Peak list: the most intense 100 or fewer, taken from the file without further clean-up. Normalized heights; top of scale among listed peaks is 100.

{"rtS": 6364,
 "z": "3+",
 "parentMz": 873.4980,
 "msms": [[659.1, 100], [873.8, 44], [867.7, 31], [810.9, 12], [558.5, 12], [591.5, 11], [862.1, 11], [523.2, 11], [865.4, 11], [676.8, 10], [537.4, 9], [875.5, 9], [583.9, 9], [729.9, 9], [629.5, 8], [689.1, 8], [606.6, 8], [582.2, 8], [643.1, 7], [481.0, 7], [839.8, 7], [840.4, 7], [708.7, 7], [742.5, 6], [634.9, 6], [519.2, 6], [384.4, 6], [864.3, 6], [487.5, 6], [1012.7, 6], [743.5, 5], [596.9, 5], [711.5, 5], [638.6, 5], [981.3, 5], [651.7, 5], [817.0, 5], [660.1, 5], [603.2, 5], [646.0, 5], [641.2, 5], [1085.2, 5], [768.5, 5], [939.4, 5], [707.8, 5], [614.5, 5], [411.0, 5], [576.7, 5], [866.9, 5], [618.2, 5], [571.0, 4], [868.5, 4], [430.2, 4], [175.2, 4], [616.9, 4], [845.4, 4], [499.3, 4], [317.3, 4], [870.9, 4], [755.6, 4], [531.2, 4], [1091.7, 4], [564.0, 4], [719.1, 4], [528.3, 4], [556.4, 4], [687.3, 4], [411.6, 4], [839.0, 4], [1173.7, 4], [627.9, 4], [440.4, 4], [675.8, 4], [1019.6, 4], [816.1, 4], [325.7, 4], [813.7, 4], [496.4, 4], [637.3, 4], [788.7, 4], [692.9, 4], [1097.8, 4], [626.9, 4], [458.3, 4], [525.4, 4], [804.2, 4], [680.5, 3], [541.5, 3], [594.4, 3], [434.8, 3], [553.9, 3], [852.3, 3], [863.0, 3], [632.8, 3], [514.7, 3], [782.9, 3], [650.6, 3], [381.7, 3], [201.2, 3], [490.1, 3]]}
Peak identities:
* 175.2 = y1 +R
* 317.3 = y3 +AA
* 487.5 = y5 +GI
* 558.5 = y6 +A
* 629.5 = y7 +A
* 742.5 = y8 +L
* 813.7 = y9 +A
* 1012.7 = y11 +AQ
* 440.4 = b4
* 583.9 = b11^2
* 676.8 = b14^2 +GGA
Peptide candidates:
1) RLGLVNDVVEAGGALAAAQALAAGIAAR, probability 98%
Chemical formula: C113H196N36O35; Explained intensity: 11%; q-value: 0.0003; Neutral mass: 2617.472 Da

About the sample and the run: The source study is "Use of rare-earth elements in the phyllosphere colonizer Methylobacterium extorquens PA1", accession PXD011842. Sample origin: Methylorubrum extorquens PA1. Recorded for this sample: strain: PA1; material: bacterial cells. The digesting enzyme was trypsin. For these measurements the instrument was Orbitrap Fusion and fragmentation was done by HCD. Fragment tolerance: 0.5 m/z.